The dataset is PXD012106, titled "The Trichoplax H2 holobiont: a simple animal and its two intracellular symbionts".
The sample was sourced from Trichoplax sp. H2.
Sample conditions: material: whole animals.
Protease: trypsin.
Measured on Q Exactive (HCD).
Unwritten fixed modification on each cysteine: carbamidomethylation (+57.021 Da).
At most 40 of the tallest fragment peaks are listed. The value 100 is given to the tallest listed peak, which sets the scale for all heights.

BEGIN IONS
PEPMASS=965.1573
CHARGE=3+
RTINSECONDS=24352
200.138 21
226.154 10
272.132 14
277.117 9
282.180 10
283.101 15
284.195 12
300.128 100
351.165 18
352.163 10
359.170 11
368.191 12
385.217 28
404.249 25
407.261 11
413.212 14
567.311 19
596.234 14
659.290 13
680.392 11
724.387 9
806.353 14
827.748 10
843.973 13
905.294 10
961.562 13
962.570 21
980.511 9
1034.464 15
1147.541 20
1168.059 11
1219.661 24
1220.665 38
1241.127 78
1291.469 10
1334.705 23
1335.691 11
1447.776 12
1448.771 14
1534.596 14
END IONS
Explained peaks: y3 = 407.26, y12 = 1334.71, y13 = 1447.78, y13(2+) = 724.39, y17(2+) = 980.51, y21(2+) = 1241.13, b3 = 300.13, b4 = 413.21, b3-17 = 283.10, a3 = 272.13, a4 = 385.22, internal PFN = 359.17, internal PFNYH = 659.29, y13+i = 1448.77
Match: ANNIPFNYHFIDLPKGEQSTEAFLK
P(correct): 0.90
Modifications: none
Formula: C134H197N33O39
Intensity explained: 47%
Bonds covered: 6 of 24
Observed mass: 2892.450 Da
Residues the ladder does not order: A1-N3, P5-Y8, H9-D12, P14-A22, F23-K25